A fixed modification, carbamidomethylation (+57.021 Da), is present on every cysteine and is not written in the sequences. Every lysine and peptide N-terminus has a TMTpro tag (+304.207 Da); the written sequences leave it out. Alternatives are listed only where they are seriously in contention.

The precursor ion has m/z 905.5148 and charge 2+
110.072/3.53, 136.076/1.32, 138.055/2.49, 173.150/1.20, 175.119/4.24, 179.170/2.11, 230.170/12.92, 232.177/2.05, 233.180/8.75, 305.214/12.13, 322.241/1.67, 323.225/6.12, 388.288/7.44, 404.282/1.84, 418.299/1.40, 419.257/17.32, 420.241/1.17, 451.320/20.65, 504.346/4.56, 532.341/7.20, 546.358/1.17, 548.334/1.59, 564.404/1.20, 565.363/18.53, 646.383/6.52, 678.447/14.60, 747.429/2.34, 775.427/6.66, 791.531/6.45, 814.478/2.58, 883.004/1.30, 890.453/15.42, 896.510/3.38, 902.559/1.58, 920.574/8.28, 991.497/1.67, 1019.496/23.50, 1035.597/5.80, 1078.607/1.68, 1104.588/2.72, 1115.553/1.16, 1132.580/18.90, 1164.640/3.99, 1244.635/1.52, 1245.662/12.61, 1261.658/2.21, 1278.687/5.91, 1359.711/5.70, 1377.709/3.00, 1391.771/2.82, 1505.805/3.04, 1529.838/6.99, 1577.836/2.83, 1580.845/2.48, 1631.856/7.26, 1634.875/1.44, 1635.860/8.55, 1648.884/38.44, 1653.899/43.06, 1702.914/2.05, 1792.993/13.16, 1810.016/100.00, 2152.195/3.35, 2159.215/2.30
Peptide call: NINEDEILNK - very strong
Calculated monoisotopic mass: 1809.0129 Da
Share of listed intensity explained: 62%
Bonds covered: 9 of 9
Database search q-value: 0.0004
Protein: Tropomodulin-2 (LOC103054706, A0A9F2N2I6)
What each peak is:
cleaved tag: 305.21
b1: 419.26
y1: 451.32
a2: 504.35
b2: 532.34
y2-NH3: 548.33
y2: 565.36
b3: 646.38
y3: 678.45
a4: 747.43
b4: 775.43
y4: 791.53
b5: 890.45
prec-H2O(2+): 896.51
y5-H2O: 902.56
y5: 920.57
a6: 991.50
b6: 1019.50
y6: 1035.60
a7: 1104.59
b7-NH3: 1115.55
b7: 1132.58
y7: 1164.64
b8: 1245.66
y8-NH3: 1261.66
y8: 1278.69
b9: 1359.71
y9: 1391.77
prec: 1810.02

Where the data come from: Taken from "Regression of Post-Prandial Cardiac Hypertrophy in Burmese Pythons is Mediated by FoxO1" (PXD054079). Sample source (organism): Python bivittatus. The digestion used trypsin. Instrument of acquisition: Q Exactive HF-X. The peak lists were processed by MaxQuant, which moves fragments of known charge to their 1+ m/z.